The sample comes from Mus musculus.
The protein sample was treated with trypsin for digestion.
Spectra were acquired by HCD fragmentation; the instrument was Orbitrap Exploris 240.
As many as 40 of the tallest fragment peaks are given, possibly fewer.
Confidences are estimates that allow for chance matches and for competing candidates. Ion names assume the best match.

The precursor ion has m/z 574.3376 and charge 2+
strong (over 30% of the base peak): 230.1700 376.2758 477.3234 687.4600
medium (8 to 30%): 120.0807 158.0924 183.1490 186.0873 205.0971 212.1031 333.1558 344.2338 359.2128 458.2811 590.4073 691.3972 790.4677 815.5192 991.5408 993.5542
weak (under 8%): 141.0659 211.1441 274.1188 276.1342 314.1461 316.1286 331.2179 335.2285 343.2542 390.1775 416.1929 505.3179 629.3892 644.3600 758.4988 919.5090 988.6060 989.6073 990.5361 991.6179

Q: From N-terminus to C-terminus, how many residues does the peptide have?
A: 9 residues.

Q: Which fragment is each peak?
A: 687.4600 = y4, 230.1700 = tag ion, 477.3234 = y2, 376.2758 = y1, 120.0807 = Imm-F, 158.0924 = a2, 186.0873 = b2, 590.4073 = y3, 815.5192 = y6, 333.1558 = b3, 183.1490 = internal-PL-CO, 205.0971 = internal-FG, 344.2338 = y4^2, 211.1441 = internal-PL, 276.1342 = internal-AFG, 758.4988 = y5, 390.1775 = b4, 335.2285 = y4-H2O^2, 316.1286 = b3-NH3

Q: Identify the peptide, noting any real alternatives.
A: NAFGAPLTK(+229.16)
Confidence: very strong, 99%

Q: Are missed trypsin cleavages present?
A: Zero missed sites.

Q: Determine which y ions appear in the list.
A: y1, y2, y3, y4, y5 and y6.

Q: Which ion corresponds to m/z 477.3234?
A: At m/z 477.3234 the ion is y2, which denotes the last 2 residues (TK), charge 1+.

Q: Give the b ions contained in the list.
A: b2, b3 and b4.